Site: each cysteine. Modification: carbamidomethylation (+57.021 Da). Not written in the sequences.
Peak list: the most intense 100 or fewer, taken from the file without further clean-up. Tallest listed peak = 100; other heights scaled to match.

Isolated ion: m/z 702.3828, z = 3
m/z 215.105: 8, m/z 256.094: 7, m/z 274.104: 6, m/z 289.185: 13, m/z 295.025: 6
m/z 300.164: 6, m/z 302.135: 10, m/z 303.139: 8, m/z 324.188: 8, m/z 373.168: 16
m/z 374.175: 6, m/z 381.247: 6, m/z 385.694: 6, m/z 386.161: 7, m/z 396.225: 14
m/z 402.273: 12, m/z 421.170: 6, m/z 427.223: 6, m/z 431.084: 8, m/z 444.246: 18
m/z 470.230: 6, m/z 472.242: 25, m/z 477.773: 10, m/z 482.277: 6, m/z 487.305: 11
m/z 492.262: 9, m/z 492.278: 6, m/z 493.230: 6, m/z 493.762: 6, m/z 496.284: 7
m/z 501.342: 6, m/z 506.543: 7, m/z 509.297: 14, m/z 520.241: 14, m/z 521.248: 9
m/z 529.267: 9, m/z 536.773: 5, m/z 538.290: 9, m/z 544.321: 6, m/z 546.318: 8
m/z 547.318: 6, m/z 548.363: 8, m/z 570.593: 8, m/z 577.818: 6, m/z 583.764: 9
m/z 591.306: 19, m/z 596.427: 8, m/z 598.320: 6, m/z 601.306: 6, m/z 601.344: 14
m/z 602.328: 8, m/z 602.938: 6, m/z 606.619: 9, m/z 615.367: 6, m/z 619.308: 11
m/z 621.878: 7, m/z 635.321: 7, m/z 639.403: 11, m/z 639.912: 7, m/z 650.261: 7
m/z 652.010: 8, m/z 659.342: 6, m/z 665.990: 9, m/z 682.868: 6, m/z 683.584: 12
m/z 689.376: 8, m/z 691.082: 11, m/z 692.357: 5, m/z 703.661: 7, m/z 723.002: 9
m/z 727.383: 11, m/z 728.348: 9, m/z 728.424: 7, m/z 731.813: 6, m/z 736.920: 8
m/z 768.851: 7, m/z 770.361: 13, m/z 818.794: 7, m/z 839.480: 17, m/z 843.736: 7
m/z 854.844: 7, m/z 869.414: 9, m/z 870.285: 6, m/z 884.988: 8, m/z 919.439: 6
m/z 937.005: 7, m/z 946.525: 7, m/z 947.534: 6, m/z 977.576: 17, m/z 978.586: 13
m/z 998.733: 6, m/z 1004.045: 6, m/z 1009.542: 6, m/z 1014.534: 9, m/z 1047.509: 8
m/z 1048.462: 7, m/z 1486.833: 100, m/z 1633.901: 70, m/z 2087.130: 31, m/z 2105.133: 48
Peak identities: y3 +AAK at 289.19, y4 +I at 402.27, y5 +V at 501.34, y9 at 977.58, y11++ +GG at 546.32, y15 at 1486.83, y16 +F at 1633.90, b2 +VN(+0.98) at 215.11, b3 +S at 302.14, b4 +A at 373.17, b5 +V at 472.24, b6 +F at 619.31, b10 at 1014.53, y10-NH3++ at 509.30, y12-H2O++ at 601.34, y19-H2O++ at 937.01, b6-H2O at 601.31, a5 at 444.25, p at 2105.13, N(+0.98)SA-H2O internal at 256.09, N(+0.98)SA internal at 274.10, PGLQ internal at 396.23, b4 isotope at 374.18, y9 isotope at 978.59
Candidate: VN(+0.98)SAVFPGLQGGPLEHVIAAK
Conf.: 95%
Elemental formula: C96H153N25O28
Theoretical neutral mass: 2104.1317 Da
Precursor error: -2.4 ppm
Intensity explained: 43%
Bond coverage: 10 of 20
Protein match: Serine hydroxymethyltransferase (glyA, Q9A8J6)
Position in protein: 258-278
Protein's organism: Caulobacter vibrioides

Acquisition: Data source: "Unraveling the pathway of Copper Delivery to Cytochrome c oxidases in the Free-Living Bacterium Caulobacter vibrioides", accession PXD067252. The sample was prepared from Caulobacter vibrioides NA1000. Proteolytic enzyme: trypsin. Instrument = timsTOF Pro.